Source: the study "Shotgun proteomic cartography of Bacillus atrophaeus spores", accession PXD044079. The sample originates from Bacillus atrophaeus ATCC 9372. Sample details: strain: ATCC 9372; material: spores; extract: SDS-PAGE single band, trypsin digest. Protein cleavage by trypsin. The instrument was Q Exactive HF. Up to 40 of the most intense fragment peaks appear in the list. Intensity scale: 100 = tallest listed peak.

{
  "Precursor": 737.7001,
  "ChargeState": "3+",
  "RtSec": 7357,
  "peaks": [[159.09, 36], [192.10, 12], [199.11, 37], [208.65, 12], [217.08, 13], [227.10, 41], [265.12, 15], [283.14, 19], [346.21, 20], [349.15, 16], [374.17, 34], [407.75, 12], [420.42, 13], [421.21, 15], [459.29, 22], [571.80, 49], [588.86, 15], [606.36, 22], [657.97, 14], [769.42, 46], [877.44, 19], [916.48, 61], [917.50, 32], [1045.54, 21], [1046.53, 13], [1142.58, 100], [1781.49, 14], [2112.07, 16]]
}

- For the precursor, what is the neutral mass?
  It comes to 2210.078 Da, via (m/z − 1.00728) × 3.

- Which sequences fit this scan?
  YTGVVSEWFPEFYFLAQK
Confidence: very strong, 99%

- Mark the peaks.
  346.21 y3+
459.29 y4+
606.36 y5+
769.42 y6+
916.48 y7+
1045.54 y8+
1142.58 y9+
571.80 y9++
265.12 b2+
421.21 b4+
199.11 internal PE-CO
217.08 internal SE
227.10 internal PE
374.17 internal FPE
159.09 imm. W

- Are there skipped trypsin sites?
  Missed cleavages: none.

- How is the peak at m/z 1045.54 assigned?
  m/z 1045.54 is identified as y8+, representing the last 8 residues (EFYFLAQK), charge 1+.

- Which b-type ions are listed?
  b2 and b4.